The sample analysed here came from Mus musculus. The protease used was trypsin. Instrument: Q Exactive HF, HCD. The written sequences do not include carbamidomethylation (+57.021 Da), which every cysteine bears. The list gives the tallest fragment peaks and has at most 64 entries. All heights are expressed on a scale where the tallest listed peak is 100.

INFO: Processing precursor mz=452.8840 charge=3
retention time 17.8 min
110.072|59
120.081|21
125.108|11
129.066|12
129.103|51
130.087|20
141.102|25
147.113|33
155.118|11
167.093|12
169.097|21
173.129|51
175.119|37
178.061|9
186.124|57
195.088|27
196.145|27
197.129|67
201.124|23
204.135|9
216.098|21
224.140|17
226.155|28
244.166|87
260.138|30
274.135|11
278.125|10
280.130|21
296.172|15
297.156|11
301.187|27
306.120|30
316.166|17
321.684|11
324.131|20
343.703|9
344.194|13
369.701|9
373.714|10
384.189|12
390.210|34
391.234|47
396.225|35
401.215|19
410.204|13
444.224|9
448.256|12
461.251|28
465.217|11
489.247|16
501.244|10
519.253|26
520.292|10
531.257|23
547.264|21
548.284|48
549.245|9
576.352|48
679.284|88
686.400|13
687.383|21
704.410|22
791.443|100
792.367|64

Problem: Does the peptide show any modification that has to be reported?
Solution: No modification to report.

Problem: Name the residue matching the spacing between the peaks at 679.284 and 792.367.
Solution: Gap 113.083: leucine or isoleucine (L/I), residue mass 113.084.

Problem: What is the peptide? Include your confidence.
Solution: QLEGHLCESQR (99%)

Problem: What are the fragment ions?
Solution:
110.072  imm(H)
175.119  y1
224.140  b2-H2O
274.135  b5-H2O++
306.120  int(EGH-H2O)
324.131  int(EGH)
390.210  y3
410.204  b4-H2O
465.217  y7++
501.244  y4-H2O
519.253  y4
547.264  b5-H2O
549.245  y9-H2O++
679.284  y5
792.367  y6

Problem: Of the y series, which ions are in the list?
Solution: y1, y3, y4, y5, y6 and y7.

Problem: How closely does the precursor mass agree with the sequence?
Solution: Since the calculated m/z is 452.8823, the error works out to +3.7 ppm.

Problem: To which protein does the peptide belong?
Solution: Ciliary rootlet coiled-coil protein 2 (Crocc2, F6XLV1), residues 1255 to 1265.